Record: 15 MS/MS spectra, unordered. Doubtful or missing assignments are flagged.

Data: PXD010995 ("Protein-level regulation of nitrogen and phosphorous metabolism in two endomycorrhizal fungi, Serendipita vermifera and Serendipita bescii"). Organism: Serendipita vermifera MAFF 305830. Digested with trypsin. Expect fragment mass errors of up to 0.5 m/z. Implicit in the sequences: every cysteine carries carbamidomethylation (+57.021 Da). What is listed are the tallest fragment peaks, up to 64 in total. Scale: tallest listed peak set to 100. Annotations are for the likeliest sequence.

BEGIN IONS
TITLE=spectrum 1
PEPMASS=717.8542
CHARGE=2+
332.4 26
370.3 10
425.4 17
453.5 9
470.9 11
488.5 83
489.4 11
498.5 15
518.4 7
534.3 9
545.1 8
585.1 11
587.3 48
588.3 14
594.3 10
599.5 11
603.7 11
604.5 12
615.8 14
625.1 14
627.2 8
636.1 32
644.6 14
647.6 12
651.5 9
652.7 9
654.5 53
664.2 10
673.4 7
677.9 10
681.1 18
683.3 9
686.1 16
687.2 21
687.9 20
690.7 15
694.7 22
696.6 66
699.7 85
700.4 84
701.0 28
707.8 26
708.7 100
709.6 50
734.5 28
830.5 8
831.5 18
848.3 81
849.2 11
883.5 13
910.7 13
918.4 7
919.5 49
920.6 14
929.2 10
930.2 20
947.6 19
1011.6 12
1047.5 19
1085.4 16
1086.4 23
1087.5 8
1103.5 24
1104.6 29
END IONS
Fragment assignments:
m/z 332.4: y(3)
m/z 488.5: y(5)
m/z 734.5: y(7)
m/z 919.5: y(9)
m/z 1047.5: y(10)
m/z 1104.6: y(11)
m/z 625.1: y(13)²⁺
m/z 947.6: b(10)
m/z 1103.5: b(12)
m/z 370.3: b(5)-H2O
m/z 683.3: b(8)-H2O
m/z 1086.4: b(12)-NH3
m/z 587.3: y(6) or b(7)
m/z 831.5: y(8)-NH3 or b(9)-NH3
m/z 848.3: y(8) or b(9)
m/z 708.7: p-H2O²⁺
m/z 489.4: y(5) 13C
m/z 920.6: y(9) 13C
Interpretation: AN(+0.98)GSGQANFVGVNAK, probability 95%
Modified residues: deamidation on N2
Cleavages seen: 7 of 14

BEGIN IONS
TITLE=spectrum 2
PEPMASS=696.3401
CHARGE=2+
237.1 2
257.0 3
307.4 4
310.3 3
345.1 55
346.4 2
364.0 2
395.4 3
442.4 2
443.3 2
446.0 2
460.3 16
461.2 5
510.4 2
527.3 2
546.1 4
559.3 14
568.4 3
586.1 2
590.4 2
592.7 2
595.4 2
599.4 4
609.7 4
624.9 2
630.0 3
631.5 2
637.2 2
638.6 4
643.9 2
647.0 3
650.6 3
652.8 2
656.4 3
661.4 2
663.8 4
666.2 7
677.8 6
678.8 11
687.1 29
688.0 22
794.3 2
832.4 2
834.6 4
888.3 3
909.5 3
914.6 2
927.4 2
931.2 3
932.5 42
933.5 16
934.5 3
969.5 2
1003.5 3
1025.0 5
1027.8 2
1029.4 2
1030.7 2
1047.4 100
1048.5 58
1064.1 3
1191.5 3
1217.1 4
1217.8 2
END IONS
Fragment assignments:
m/z 345.1: y(3)
m/z 460.3: y(4)
m/z 595.4: y(11)²⁺
m/z 932.5: b(9)
m/z 1047.4: b(10)
m/z 443.3: y(4)-NH3
m/z 914.6: b(9)-H2O
m/z 1029.4: b(10)-H2O
m/z 510.4: a(5)
m/z 687.1: p-H2O²⁺
m/z 461.2: y(4) 13C
m/z 933.5: b(9) 13C
m/z 1048.5: b(10) 13C
Interpretation: AMVVHVGTDDLGR plus a sodium ion in place of a proton (+21.982 Da), site not determined, probability 85%

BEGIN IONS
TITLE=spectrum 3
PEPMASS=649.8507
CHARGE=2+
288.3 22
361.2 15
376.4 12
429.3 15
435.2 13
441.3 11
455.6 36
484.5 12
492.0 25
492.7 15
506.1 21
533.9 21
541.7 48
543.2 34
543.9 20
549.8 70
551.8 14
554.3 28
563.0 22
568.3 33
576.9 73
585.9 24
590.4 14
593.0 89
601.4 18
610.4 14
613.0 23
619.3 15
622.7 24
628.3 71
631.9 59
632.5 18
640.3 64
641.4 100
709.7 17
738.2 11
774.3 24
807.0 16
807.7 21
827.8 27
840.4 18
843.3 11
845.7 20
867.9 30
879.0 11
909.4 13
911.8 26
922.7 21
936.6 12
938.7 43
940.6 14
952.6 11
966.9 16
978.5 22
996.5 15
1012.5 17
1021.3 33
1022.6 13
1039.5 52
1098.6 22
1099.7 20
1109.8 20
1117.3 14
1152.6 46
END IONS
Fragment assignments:
m/z 361.2: y(3)
m/z 807.7: y(7)
m/z 1098.6: y(10)
m/z 549.8: y(10)²⁺
m/z 492.0: b(5)
m/z 938.7: b(9)
m/z 1039.5: b(10)
m/z 1152.6: b(11)
Interpretation: TVGPDAYIVTIK plus a sodium ion in place of a proton (+21.982 Da), site not determined, probability 90%

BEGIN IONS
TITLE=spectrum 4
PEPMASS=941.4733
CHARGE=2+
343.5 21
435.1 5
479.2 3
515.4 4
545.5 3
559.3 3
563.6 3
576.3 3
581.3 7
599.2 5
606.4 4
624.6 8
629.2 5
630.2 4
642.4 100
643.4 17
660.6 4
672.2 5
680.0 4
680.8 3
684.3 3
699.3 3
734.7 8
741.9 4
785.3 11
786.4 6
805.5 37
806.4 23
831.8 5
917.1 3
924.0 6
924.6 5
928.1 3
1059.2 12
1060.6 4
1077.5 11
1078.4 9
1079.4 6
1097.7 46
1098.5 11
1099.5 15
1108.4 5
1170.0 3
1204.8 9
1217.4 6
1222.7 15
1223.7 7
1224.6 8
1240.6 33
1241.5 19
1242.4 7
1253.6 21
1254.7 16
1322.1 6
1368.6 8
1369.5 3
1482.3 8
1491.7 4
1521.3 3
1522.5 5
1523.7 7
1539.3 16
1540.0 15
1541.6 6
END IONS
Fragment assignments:
m/z 545.5: y(5)
m/z 642.4: y(6)
m/z 805.5: y(7)
m/z 1097.7: y(9)
m/z 1253.6: y(11)
m/z 1368.6: y(12)
m/z 629.2: b(6)
m/z 785.3: b(8)
m/z 1077.5: b(10)
m/z 1240.6: b(11)
m/z 1060.6: b(10)-NH3
m/z 1222.7: b(11)-H2O
m/z 643.4: y(6) 13C
m/z 786.4: b(8) 13C
m/z 806.4: y(7) 13C
m/z 1078.4: b(10) 13C
m/z 1098.5: y(9) 13C
m/z 1241.5: b(11) 13C
m/z 1254.7: y(11) 13C
m/z 1369.5: y(12) 13C
Interpretation: ADTLIDGVYQ(+0.98)YPTTPAR, probability 98%
Modified residues: deamidation on Q10
Cleavages seen: 6 of 16

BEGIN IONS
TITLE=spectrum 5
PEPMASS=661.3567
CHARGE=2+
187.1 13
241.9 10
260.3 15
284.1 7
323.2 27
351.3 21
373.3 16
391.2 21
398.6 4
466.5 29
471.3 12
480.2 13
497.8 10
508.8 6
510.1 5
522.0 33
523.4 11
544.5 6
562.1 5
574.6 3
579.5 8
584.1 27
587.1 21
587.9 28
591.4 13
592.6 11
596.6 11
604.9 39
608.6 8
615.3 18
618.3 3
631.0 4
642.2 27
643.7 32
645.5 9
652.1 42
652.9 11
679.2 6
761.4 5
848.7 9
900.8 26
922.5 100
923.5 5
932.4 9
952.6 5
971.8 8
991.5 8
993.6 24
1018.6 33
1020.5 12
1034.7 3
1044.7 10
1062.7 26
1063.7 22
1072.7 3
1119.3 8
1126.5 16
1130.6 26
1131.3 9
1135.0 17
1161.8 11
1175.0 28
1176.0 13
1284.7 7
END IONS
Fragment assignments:
m/z 260.3: y(2)
m/z 373.3: y(3)
m/z 900.8: y(8)
m/z 971.8: y(9)
m/z 562.1: y(10)²⁺
m/z 351.3: b(4)
m/z 761.4: b(8)
m/z 848.7: b(9)
m/z 1062.7: b(11)
m/z 544.5: y(5)-NH3
m/z 1044.7: b(11)-H2O
m/z 323.2: a(4)
m/z 1034.7: a(11)
m/z 652.1: p-H2O²⁺
Interpretation: AAGEAPIESTILK + a sodium ion in place of a proton (+21.982 Da) (site open), probability 90%

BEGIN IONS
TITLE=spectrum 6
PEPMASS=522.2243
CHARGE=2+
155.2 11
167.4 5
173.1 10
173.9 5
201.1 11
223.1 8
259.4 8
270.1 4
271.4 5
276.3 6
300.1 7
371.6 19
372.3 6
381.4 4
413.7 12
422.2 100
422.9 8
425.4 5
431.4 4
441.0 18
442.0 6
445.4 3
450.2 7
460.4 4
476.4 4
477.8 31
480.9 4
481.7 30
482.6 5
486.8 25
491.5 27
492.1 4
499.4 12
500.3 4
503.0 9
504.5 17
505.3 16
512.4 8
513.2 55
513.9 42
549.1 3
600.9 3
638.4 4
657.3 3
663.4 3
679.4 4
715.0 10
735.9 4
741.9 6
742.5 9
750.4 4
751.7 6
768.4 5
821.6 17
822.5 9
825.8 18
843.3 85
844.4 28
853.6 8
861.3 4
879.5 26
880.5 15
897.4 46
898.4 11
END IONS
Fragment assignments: none made
Interpretation: no confident match

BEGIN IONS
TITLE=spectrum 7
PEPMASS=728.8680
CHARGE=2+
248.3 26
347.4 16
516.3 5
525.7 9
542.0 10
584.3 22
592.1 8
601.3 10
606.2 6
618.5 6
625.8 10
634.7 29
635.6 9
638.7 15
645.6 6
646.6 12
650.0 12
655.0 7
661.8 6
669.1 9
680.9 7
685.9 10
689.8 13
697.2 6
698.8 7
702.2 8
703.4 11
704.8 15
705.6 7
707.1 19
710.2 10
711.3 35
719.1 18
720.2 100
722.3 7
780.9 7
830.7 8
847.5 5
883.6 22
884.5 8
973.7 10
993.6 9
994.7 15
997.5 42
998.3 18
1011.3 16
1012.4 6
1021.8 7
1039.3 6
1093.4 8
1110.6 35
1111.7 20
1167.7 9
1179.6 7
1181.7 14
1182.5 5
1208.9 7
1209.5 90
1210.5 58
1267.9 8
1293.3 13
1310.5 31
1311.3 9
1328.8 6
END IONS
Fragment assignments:
m/z 248.3: y(2)
m/z 883.6: y(8)
m/z 1011.3: y(9)
m/z 1167.7: y(11)
m/z 584.3: y(11)²⁺
m/z 645.6: b(7)
m/z 997.5: b(10)
m/z 1209.5: b(12)
m/z 1310.5: b(13)
m/z 993.6: y(9)-H2O
m/z 347.4: y(3) or b(4)
m/z 1110.6: y(10) or b(11)
m/z 720.2: p-H2O²⁺
m/z 884.5: y(8) 13C
m/z 998.3: b(10) 13C
m/z 1012.4: y(9) 13C
m/z 1210.5: b(12) 13C
m/z 1311.3: b(13) 13C
Interpretation: STTGVQASNELVTK, carrying a sodium ion in place of a proton (+21.982 Da) at an undetermined site, probability 90%

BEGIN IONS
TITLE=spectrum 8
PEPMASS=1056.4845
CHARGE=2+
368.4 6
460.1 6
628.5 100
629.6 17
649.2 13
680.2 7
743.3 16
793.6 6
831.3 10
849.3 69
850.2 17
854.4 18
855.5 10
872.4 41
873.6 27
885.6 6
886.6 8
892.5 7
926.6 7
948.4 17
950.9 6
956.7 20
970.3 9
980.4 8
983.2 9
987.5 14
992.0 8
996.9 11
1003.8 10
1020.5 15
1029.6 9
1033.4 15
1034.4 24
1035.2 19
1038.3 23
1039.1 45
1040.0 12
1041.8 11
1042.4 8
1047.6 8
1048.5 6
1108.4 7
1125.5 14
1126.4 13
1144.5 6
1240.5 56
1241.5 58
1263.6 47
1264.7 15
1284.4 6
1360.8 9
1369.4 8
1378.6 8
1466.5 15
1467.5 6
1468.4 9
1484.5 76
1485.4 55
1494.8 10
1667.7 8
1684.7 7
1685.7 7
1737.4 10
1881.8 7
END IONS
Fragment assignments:
m/z 628.5: y(6)
m/z 743.3: y(7)
m/z 872.4: y(8)
m/z 987.5: y(9)
m/z 1263.6: y(11)
m/z 956.7: y(17)²⁺
m/z 849.3: b(8)
m/z 1125.5: b(10)
m/z 1240.5: b(11)
m/z 1369.4: b(12)
m/z 1484.5: b(13)
m/z 1684.7: b(15)
m/z 854.4: y(8)-H2O
m/z 970.3: y(9)-NH3
m/z 831.3: b(8)-H2O
m/z 1108.4: b(10)-NH3
m/z 1466.5: b(13)-H2O
m/z 1667.7: b(15)-NH3
m/z 1047.6: p-H2O²⁺
m/z 629.6: y(6) 13C
m/z 850.2: b(8) 13C
m/z 855.5: y(8)-H2O 13C
m/z 1264.7: y(11) 13C
m/z 1485.4: b(13) 13C
m/z 1685.7: b(15) 13C
Interpretation: ISPATQNDFEDEDSLPVGR + a sodium ion in place of a proton (+21.982 Da) (site open), probability 40%

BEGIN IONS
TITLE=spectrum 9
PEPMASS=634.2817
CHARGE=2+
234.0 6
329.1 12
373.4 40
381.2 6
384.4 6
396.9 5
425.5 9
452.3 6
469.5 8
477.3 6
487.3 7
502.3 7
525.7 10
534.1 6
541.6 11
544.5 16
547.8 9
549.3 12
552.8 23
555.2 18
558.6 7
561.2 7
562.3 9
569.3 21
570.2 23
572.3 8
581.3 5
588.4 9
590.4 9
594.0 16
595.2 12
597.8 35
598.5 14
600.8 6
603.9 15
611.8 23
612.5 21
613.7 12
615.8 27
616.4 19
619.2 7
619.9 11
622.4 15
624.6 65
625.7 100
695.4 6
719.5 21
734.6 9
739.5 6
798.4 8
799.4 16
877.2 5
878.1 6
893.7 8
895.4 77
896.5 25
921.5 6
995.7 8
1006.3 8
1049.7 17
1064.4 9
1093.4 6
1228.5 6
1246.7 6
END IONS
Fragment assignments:
m/z 373.4: y(3)
m/z 719.5: y(7)
m/z 549.3: b(6)
m/z 895.4: b(10)
m/z 1093.4: b(12)
m/z 588.4: b(7)-H2O
m/z 384.4: a(5)
m/z 625.7: p-H2O²⁺
m/z 896.5: b(10) 13C
Interpretation: SLPGGDGSSDTPR with a sodium ion in place of a proton (+21.982 Da); the site is not settled, probability 35%

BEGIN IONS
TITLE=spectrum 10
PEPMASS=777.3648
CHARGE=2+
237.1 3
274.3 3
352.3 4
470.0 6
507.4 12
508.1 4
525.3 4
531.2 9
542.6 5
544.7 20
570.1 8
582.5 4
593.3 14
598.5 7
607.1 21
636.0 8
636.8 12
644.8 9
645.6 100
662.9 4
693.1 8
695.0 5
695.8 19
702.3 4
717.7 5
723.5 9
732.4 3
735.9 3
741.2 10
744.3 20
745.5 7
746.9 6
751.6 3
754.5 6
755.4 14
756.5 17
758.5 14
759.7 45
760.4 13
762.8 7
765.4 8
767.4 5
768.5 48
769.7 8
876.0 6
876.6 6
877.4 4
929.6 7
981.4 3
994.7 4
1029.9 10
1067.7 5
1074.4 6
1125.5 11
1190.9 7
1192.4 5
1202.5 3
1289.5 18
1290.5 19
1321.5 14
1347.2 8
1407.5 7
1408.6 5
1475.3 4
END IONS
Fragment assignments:
m/z 525.3: y(4)
m/z 1192.4: y(11)
m/z 1289.5: y(12)
m/z 645.6: y(12)²⁺
m/z 695.8: y(13)²⁺
m/z 607.1: b(6)
m/z 1407.5: b(13)
m/z 508.1: y(4)-NH3
m/z 237.1: a(2)
m/z 768.5: p-H2O²⁺
m/z 1408.6: b(13) 13C
Interpretation: YTPSTGALSEQYSK + a sodium ion in place of a proton (+21.982 Da) (site open), probability 90%

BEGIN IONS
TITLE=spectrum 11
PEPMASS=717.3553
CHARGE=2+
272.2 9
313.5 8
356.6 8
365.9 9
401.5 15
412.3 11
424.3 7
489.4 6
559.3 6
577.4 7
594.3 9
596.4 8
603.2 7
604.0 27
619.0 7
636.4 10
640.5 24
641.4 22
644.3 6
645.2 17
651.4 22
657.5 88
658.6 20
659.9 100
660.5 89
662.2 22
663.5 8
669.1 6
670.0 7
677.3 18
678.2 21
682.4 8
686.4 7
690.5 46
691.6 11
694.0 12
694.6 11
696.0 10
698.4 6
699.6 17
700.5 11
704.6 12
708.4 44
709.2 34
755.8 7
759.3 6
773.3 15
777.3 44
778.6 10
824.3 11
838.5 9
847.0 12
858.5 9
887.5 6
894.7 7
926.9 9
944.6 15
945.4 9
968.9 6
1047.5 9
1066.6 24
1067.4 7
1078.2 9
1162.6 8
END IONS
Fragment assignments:
m/z 272.2: y(2)
m/z 657.5: y(6)
m/z 559.3: y(10)²⁺
m/z 603.2: y(11)²⁺
m/z 659.9: y(12)²⁺
m/z 640.5: b(6)
m/z 777.3: b(7)
m/z 1162.6: b(11)
m/z 412.3: b(4)-H2O
m/z 759.3: b(7)-H2O
m/z 708.4: p-H2O²⁺
m/z 658.6: y(6) 13C
Interpretation: DNSLPLDGTNLPR plus a sodium ion in place of a proton (+21.982 Da), site not determined, probability 90%

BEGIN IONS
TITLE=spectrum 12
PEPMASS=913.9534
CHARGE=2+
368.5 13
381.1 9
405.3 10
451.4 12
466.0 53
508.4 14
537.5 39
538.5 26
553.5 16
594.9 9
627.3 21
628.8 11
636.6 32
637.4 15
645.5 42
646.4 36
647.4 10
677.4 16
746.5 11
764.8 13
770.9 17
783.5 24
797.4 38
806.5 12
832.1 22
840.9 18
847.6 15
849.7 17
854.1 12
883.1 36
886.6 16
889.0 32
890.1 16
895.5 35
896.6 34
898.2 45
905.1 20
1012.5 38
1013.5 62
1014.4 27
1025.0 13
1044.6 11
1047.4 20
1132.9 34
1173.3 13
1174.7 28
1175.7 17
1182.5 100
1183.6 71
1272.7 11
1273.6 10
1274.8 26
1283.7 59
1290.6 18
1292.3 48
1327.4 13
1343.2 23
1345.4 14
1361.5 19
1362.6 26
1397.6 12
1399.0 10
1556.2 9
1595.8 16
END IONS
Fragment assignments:
m/z 466.0: y(4)
m/z 537.5: y(5)
m/z 636.6: y(6)
m/z 783.5: y(7)
m/z 898.2: y(8)
m/z 1012.5: y(9)
m/z 1182.5: y(11)
m/z 1283.7: y(12)
m/z 645.5: b(6)
m/z 1044.6: b(10)
m/z 1290.6: b(12)
m/z 1595.8: b(15)
m/z 627.3: b(6)-H2O
m/z 1174.7: b(11)-NH3
m/z 1272.7: b(12)-H2O
m/z 905.1: p-H2O²⁺
m/z 1175.7: b(11)-NH3 13C
m/z 1183.6: y(11) 13C
m/z 1273.6: b(12)-H2O 13C
Interpretation: DTTLLTGINN(+0.98)FVASM(+15.99)GR, probability 95% / DTTLLTGIN(+0.98)NFVASM(+15.99)GR, probability 5%
The doubt is over which residue is modified.
Modified residues: deamidation on N10 and oxidation on M15
Cleavages seen: 9 of 16

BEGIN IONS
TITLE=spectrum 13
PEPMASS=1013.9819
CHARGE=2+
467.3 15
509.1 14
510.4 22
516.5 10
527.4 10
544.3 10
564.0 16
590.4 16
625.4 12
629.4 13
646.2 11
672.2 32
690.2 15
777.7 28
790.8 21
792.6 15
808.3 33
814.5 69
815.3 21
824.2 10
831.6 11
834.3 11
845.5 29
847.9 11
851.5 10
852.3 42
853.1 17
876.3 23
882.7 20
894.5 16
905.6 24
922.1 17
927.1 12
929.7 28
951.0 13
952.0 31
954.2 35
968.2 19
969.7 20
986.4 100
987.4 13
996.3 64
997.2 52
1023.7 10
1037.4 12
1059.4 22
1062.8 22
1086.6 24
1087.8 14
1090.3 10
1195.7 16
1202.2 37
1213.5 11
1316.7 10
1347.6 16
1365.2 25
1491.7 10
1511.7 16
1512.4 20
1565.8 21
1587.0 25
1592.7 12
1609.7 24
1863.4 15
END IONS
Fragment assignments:
m/z 814.5: y(8)
m/z 929.7: y(9)
m/z 986.4: y(10)
m/z 544.3: y(11)²⁺
m/z 1511.7: y(14)
m/z 516.5: b(5)
m/z 1213.5: b(11)
m/z 1609.7: b(15)
m/z 1347.6: y(13)-NH3
m/z 808.3: b(7)-H2O
m/z 1592.7: b(15)-NH3
m/z 815.3: y(8) 13C
m/z 987.4: y(10) 13C
Interpretation: TPTSEFYNTGDPVAQ(+0.98)SIAK, probability 85%
Modified residues: deamidation on Q15
Cleavages seen: 6 of 18

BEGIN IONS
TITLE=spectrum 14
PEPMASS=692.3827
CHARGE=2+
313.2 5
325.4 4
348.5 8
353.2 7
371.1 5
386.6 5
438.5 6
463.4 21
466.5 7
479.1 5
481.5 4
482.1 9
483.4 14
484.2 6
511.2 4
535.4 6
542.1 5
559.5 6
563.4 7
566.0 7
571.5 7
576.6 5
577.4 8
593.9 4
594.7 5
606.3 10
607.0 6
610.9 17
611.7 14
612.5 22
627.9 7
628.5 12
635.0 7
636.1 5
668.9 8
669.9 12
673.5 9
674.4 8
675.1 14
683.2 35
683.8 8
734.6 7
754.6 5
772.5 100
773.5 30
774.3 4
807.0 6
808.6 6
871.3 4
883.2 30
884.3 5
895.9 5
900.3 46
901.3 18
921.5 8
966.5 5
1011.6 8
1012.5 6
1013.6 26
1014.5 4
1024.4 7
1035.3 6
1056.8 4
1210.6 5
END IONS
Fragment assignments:
m/z 463.4: y(4)
m/z 772.5: y(7)
m/z 900.3: y(8)
m/z 1013.6: y(9)
m/z 628.5: y(11)²⁺
m/z 612.5: b(6)
m/z 808.6: b(8)
m/z 921.5: b(9)
m/z 754.6: y(7)-H2O
m/z 353.2: b(4)-H2O
m/z 466.5: b(5)-H2O
m/z 683.2: p-H2O²⁺
m/z 773.5: y(7) 13C
m/z 901.3: y(8) 13C
m/z 1014.5: y(9) 13C
Interpretation: GALQ(+0.98)IQPVLDNSK, probability 60% / GALQIQPVLDNSK via the M+1 peak, probability 20% / GALQIQ(+0.98)PVLDNSK, probability 15%

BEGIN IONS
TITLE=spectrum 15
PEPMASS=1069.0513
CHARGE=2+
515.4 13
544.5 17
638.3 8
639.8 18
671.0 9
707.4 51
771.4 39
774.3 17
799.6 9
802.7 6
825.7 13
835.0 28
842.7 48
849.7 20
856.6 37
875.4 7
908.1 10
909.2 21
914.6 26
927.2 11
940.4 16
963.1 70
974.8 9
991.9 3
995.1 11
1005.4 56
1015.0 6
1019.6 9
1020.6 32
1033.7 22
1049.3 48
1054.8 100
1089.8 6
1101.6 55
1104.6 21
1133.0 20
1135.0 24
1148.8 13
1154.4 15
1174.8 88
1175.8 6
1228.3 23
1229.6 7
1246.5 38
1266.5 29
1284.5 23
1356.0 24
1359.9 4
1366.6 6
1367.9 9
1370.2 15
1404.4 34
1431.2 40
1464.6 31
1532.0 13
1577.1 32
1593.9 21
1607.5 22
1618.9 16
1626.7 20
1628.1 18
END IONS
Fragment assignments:
m/z 544.5: y(6)
m/z 771.4: y(8)
m/z 842.7: y(9)
m/z 1005.4: y(10)
m/z 1246.5: y(13)
m/z 1359.9: y(14)
m/z 1033.7: y(20)²⁺
m/z 707.4: b(6)
m/z 1019.6: b(10)
m/z 1366.6: b(13)
m/z 1593.9: b(15)
m/z 1229.6: y(13)-NH3
m/z 1104.6: a(11)
Interpretation: AFEYPVALAGLYANIGPN(+0.98)GAK, probability 90%
Modified residues: deamidation on N18
Cleavages seen: 9 of 20